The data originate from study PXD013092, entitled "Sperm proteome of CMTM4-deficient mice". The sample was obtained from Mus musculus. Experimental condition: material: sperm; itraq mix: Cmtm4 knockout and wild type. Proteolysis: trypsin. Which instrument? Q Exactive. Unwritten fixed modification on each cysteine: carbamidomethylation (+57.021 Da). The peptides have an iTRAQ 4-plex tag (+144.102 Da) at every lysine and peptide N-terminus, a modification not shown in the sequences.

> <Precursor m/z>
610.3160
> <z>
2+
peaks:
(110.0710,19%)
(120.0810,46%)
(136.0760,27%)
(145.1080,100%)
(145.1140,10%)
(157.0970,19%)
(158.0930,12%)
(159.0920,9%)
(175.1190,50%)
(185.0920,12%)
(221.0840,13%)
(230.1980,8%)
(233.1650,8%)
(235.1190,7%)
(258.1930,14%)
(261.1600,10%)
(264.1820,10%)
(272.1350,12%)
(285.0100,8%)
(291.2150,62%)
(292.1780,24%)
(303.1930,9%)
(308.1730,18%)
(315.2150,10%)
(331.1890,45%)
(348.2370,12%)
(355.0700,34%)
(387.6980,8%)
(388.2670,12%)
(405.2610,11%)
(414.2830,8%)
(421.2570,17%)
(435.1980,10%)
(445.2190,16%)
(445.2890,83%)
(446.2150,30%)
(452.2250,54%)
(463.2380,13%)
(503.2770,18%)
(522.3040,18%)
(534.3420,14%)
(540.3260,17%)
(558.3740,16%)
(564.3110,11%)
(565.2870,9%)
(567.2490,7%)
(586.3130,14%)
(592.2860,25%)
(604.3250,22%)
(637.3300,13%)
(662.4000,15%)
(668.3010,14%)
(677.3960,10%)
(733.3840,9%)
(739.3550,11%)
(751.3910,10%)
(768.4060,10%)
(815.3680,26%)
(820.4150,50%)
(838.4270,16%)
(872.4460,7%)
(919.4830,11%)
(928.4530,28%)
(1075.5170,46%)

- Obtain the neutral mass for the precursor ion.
  The calculation (m/z − 1.00728) × 2 returns 1218.617 Da.

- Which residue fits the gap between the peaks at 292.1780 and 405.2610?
  Subtraction gives 113.0830, which matches the residue mass of leucine or isoleucine (L/I) (113.0841).

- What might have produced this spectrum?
  * FLFTDYNR (0.99)

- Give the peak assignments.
  120.0810  imm. F
136.0760  imm. Y
145.1080  intact tag
158.0930  y1-NH3+
175.1190  y1+
264.1820  a1+
272.1350  y2-NH3+
292.1780  b1+
405.2610  b2+
435.1980  y3-NH3+
452.2250  y3+
567.2490  y4+
668.3010  y5+
768.4060  b5+
815.3680  y6+
928.4530  y7+

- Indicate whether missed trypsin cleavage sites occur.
  No, none.

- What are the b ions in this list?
  b1, b2 and b5.